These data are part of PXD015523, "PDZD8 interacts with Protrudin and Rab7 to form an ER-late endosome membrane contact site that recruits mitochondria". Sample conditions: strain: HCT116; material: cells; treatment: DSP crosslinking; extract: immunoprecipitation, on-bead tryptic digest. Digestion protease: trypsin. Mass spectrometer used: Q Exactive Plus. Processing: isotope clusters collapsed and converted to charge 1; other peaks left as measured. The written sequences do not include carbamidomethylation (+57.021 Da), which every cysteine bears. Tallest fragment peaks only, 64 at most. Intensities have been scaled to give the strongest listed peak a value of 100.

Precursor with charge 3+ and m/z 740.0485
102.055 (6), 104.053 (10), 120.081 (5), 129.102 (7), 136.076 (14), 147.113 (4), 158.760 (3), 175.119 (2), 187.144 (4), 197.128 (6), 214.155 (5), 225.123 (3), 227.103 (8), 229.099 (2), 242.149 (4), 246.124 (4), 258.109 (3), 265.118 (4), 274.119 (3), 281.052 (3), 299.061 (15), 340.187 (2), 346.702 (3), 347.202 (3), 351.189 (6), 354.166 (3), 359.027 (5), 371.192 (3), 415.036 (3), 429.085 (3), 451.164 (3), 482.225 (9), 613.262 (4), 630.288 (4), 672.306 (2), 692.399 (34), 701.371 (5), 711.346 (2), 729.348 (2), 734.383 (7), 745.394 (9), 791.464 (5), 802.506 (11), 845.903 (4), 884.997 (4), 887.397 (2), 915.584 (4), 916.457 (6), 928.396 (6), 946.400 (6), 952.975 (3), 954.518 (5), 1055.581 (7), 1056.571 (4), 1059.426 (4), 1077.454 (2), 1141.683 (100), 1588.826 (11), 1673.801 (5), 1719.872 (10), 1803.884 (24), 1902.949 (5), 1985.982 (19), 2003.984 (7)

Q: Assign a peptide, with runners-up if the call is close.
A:
1. QLEQMVCGMPEISVEVLKK | confident

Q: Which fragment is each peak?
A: 147.113 y1, 802.506 y7, 915.584 y8, 1141.683 y10, 745.394 y13(2+), 1588.826 y14, 1719.872 y15, 242.149 b2, 371.192 b3, 630.288 b5, 729.348 b6, 946.400 b8, 1077.454 b9, 129.102 y1-H2O, 225.123 b2-NH3, 354.166 b3-NH3, 482.225 b4-NH3, 613.262 b5-NH3, 711.346 b6-H2O, 928.396 b8-H2O, 1059.426 b9-H2O, 214.155 a2, 734.383 precursor-NH3(3+), 227.103 internal PE, 229.099 internal MP, 258.109 internal EQ, 340.187 internal PEI, 102.055 immonium E, 104.053 immonium M

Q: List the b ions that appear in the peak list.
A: b2, b3, b5, b6, b8 and b9.

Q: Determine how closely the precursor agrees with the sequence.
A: Calculated m/z: 740.0475; error: +1.3 ppm.

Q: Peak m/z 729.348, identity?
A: Peak at m/z 729.348, assigned b6: the first 6 residues (QLEQMV), charge 1+.

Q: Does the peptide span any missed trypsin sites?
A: 1 found, after K18.